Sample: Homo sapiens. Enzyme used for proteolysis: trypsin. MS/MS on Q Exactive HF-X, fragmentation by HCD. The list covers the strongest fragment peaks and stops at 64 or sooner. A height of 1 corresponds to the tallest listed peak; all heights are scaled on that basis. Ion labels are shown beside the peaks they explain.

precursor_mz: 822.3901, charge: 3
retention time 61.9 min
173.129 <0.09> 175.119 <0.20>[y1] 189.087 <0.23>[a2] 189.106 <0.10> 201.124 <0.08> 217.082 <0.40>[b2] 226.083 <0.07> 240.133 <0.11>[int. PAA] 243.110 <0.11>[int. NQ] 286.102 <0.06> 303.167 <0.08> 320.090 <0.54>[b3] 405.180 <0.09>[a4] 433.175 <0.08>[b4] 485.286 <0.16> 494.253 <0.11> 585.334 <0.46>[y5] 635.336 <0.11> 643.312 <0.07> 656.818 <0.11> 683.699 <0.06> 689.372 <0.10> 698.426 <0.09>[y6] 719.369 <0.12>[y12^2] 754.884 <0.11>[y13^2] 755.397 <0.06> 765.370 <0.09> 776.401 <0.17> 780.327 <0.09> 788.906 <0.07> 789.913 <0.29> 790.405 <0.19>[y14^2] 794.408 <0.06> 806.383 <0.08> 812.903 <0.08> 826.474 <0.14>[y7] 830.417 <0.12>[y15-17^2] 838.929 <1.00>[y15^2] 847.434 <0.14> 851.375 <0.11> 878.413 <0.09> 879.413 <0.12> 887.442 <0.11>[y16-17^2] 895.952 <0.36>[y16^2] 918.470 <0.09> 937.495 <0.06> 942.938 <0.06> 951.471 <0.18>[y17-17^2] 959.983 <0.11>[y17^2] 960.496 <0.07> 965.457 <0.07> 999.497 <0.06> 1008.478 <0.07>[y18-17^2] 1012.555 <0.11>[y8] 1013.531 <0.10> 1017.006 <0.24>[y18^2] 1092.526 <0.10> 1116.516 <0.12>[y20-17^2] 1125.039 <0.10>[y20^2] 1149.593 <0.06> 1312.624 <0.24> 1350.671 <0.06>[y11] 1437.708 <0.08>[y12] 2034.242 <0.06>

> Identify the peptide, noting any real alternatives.
SECINQNPAASSNHWQIPELAR - secure, 99%

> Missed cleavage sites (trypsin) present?
No missed cleavages.

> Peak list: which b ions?
b2, b3 and b4.

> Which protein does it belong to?
Dual specificity protein kinase TTK (TTK, P33981), residues 393 to 414.

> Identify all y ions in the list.
y1, y5, y6, y7, y8, y11, y12, y13, y14, y15, y16, y17, y18 and y20.